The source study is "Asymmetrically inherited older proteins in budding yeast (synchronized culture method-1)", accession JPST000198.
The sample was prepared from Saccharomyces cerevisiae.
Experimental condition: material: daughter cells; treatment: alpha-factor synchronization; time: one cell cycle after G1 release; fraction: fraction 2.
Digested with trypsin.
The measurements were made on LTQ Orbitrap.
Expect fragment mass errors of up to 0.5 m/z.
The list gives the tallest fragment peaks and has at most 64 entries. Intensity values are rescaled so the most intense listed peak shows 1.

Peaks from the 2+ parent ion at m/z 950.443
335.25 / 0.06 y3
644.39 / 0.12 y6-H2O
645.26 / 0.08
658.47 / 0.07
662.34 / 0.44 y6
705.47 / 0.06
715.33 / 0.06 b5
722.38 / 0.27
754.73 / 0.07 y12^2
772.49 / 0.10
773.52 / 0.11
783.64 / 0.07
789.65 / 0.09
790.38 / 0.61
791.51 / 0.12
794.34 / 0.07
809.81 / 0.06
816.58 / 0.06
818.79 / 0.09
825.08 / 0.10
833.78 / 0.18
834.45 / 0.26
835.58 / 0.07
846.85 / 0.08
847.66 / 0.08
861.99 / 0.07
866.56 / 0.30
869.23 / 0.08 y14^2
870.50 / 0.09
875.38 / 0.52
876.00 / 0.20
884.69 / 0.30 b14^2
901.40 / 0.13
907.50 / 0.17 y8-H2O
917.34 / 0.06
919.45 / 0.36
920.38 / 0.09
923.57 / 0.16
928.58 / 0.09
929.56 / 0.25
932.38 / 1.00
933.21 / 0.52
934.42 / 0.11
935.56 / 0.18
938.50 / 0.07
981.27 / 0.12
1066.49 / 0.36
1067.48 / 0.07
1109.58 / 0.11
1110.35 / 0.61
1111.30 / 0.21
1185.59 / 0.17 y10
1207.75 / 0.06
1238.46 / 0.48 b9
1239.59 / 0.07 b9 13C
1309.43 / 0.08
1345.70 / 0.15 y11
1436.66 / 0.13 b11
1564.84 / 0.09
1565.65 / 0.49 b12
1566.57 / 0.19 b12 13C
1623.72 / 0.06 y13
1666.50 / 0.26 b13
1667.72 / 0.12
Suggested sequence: YIDYC(cam)LFEK(+6)PTETTN (prob. 0.90) / YIDYC(cam)LFK(+6)EPTETTN (prob. 0.10)
The peaks leave doubt about the order of one residue pair.
PTMs: carbamidomethylation on C5 and a heavy SILAC label on K9 | Elemental formula: C79[13C]6H124N18O29S | Share of listed intensity explained: 28% | Cleavages seen: 10 of 14 | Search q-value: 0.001 | Protein match: Alpha-1,2-mannosyltransferase ALG9 (ALG9, P53868) | Position in protein: 541-555 | Organism: Saccharomyces cerevisiae